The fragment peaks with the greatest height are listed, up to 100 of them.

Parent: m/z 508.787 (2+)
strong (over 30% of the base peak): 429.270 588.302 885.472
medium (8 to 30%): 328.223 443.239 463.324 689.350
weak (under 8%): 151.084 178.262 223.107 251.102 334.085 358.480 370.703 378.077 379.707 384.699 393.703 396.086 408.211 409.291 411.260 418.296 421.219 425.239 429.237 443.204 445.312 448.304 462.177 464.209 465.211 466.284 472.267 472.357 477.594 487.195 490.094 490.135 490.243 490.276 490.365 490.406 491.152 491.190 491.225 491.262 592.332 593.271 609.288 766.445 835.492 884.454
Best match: VPEVYTPVL (high, 99%)
Molecular formula: C49H77N9O14; Matched intensity: 58%; Backbone bonds with an ion: 4 of 8; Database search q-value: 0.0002; Protein match: DNA-dependent protein kinase catalytic subunit (PRKDC, P78527); Residues: 427-435; Residues the ladder does not order: V1-V4, P7-V8
Identified fragments:
328.223  y3
411.260  y4-H2O
425.239  b4
429.270  y4
588.302  b5
592.332  y5
689.350  b6
885.472  b8

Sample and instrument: Material from Homo sapiens was analysed. Sample conditions: material: brain tumor tissue; clinical group: medulloblastoma; extract: HLA class I immunoprecipitation (W6/32). Protease treatment was omitted before the peptides were measured. The mass spectrometer used was Orbitrap Fusion Lumos, with CID as the fragmentation method.